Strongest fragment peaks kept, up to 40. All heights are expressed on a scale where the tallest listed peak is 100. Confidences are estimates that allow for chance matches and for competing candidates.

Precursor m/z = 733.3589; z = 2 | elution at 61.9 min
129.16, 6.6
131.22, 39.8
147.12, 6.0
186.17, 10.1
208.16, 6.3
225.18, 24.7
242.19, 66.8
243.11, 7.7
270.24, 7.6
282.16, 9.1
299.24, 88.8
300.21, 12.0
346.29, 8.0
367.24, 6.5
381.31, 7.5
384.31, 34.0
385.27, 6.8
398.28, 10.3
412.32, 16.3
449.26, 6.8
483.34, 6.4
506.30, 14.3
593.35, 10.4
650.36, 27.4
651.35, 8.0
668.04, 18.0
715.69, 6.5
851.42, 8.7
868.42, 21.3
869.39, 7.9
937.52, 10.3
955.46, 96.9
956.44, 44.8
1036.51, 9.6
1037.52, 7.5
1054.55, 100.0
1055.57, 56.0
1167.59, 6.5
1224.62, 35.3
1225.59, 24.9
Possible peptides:
  LQGIVSW[+31.9898]GSGCAQK, probability 0.40
Identified fragments:
129.16, 6.6 "y1-H2O+"
131.22, 39.8 "?"
147.12, 6.0 "y1+"
186.17, 10.1 "?"
208.16, 6.3 "?"
225.18, 24.7 "b2-NH3+"
242.19, 66.8 "b2+"
243.11, 7.7 "?"
270.24, 7.6 "?"
282.16, 9.1 "b3-NH3+"
299.24, 88.8 "b3+"
300.21, 12.0 "?"
346.29, 8.0 "y3+"
367.24, 6.5 "?"
381.31, 7.5 "?"
384.31, 34.0 "a4+"
385.27, 6.8 "?"
398.28, 10.3 "?"
412.32, 16.3 "b4+"
449.26, 6.8 "y4+"
483.34, 6.4 "a5+"
506.30, 14.3 "y5+"
593.35, 10.4 "y6+"
650.36, 27.4 "y7+"
651.35, 8.0 "y7+ isotope"
668.04, 18.0 "y13-H2O++"
715.69, 6.5 "?"
851.42, 8.7 "y8-NH3+"
868.42, 21.3 "y8+"
869.39, 7.9 "y8+ isotope"
937.52, 10.3 "y9-H2O+"
955.46, 96.9 "y9+"
956.44, 44.8 "y9+ isotope"
1036.51, 9.6 "y10-H2O+"
1037.52, 7.5 "?"
1054.55, 100.0 "y10+"
1055.57, 56.0 "y10+ isotope"
1167.59, 6.5 "y11+"
1224.62, 35.3 "y12+"
1225.59, 24.9 "y12+ isotope"

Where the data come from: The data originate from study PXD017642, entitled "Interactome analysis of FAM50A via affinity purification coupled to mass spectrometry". The sample derives from Homo sapiens. The proteins were cleaved with trypsin. Instrument: Orbitrap Fusion, HCD. Expect fragment mass errors of up to 0.5 m/z.